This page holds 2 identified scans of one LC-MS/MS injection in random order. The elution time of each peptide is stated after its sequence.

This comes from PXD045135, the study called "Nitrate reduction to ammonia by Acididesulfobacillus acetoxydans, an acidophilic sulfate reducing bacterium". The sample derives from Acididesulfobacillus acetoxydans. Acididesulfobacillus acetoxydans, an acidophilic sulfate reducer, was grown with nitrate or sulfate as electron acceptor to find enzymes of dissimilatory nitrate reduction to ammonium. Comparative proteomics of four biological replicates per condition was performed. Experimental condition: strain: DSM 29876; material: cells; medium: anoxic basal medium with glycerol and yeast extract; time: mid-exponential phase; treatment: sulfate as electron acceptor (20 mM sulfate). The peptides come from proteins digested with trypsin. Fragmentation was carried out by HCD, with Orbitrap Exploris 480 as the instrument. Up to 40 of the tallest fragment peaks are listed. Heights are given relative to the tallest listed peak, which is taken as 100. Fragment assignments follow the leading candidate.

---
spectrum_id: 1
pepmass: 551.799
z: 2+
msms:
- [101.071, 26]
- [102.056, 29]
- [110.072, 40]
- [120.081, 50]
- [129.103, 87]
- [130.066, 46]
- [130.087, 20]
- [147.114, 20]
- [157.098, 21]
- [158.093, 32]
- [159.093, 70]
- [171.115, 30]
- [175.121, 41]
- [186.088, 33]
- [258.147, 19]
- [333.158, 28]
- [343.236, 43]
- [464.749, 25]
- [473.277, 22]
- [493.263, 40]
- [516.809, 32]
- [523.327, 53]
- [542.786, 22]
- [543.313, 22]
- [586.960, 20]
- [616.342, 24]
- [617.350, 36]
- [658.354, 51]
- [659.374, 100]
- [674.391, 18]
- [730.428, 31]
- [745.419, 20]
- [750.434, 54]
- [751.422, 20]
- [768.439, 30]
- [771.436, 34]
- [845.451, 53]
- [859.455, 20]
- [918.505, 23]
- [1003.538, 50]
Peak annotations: 659.37: y6, 129.10: a2, 159.09: imm. W, 845.45: y7, 1003.54: y9, 343.24: y3, 493.26: y9-H2O 2+, 101.07: imm. Q, 464.75: y8-H2O 2+, 542.79: precursor-H2O 2+, 157.10: b2, 130.09: y1-NH3, 147.11: y1, 258.15: b3
Sequence: VGTWSQTPVK (high, 99%)
Looks chimeric with: NAFIANPTQK, 2+, precursor 552.30. Ions: 186.09: b2, 333.16: b3, 473.28: y4, 658.35: y6, 771.44: y7, 918.51: y8
Elution time: 14.4 minutes

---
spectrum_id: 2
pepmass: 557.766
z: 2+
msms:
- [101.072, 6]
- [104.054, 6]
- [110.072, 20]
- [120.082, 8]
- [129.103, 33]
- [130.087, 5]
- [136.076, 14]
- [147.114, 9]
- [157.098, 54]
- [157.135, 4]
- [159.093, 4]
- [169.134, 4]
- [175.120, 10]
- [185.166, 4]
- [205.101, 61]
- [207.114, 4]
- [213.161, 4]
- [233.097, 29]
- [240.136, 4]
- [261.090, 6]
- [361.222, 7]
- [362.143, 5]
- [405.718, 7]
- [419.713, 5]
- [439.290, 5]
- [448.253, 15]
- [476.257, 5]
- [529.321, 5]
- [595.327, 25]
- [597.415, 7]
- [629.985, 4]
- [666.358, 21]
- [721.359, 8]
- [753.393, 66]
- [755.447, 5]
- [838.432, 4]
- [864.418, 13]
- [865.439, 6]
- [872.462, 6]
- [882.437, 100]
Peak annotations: 882.44: y8, 753.39: y7, 205.10: a2, 233.10: b2, 595.33: y5, 666.36: y6, 448.25: y4, 864.42: y8-H2O, 175.12: y1, 120.08: imm. F, 361.22: y3, 104.05: imm. M, 261.09: int(ME), 362.14: b3
Sequence: TMESAFSSVR (high, 99%)
Elution time: 19.9 minutes